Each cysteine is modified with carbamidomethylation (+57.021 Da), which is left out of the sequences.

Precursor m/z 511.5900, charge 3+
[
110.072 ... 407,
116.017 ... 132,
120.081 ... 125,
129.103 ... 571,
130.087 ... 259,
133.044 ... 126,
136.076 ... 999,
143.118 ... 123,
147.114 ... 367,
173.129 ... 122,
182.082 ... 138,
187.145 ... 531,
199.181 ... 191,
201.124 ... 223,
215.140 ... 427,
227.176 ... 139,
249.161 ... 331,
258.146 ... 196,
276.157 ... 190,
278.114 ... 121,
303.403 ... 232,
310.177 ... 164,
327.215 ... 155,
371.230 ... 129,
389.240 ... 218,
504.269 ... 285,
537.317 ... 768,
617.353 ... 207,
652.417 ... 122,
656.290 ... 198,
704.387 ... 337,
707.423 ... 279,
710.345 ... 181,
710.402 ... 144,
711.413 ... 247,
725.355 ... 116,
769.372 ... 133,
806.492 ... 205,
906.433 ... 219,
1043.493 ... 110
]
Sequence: LYNVHHIWCYK (0.99)
Formula: C73H101N19O16S
Calculated monoisotopic mass: 1531.7394 Da
Precursor error: +5.7 ppm
Explained intensity: 40%
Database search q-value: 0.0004
Stretches of unproven order: Y2-V4, W8-C9
Marked peaks:
imm(H): 110.072
y1-H2O: 129.103
y1-NH3: 130.087
imm(C(cam)): 133.044
imm(Y): 136.076
y1: 147.114
a2: 249.161
y2: 310.177
y4: 656.290
y10++: 710.345
y5: 769.372
y6: 906.433
y7: 1043.493

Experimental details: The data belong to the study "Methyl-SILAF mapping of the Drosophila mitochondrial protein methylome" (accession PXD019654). Species: Drosophila melanogaster. The digesting enzyme was trypsin. Fragmentation type: HCD.